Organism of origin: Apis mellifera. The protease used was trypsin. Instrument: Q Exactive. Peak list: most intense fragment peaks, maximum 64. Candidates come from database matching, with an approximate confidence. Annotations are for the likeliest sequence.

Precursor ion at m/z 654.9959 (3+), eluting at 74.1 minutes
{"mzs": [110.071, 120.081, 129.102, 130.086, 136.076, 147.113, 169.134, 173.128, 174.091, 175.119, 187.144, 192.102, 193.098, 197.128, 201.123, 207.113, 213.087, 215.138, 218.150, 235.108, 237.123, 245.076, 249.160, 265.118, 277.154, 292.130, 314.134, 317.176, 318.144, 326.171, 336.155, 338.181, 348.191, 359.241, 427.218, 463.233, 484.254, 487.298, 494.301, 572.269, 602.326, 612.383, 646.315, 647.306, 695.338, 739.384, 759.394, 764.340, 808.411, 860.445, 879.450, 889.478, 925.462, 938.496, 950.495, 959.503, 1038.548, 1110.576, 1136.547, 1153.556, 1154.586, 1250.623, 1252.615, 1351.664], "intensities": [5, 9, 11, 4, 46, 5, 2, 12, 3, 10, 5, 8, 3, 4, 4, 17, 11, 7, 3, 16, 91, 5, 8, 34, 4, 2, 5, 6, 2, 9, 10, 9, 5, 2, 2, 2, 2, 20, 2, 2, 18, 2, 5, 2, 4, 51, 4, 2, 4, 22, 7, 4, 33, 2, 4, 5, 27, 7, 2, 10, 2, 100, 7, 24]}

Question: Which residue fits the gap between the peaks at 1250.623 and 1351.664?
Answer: Difference 101.041, in line with threonine (T) (residue mass 101.048).

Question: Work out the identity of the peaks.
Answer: imm H = 110.071, imm Y = 136.076, y1 = 175.119, LT-CO internal = 187.144, LT-H2O internal = 197.128, YA-CO internal = 207.113, PD internal = 213.087, LT internal = 215.138, YA internal = 235.108, a2 = 237.123, YL-CO internal = 249.160, b2 = 265.118, YL internal = 277.154, TPD internal = 314.134, b3-H2O = 318.144, PDL internal = 326.171, b3 = 336.155, AYL internal = 348.191, y3 = 359.241, LTPD internal = 427.218, y7++ = 463.233, y4 = 487.298, y5 = 602.326, b6-H2O = 695.338, y6 = 739.384, PDLWHD internal = 764.340, y7 = 925.462, y8 = 1038.548, y9-NH3 = 1136.547, y10 = 1250.623, y11 = 1351.664

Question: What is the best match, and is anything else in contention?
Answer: TYAYLTPDLWHDQALR
Chance of being right: 99%
Probable second peptide in the scan: IKDLYQQLVTLNNEAAK, charge 3, m/z 654.36; its peaks: y1 = 147.113, y2 = 218.150, y6 = 646.315, y7 = 759.394, y8 = 860.445, b7 = 889.478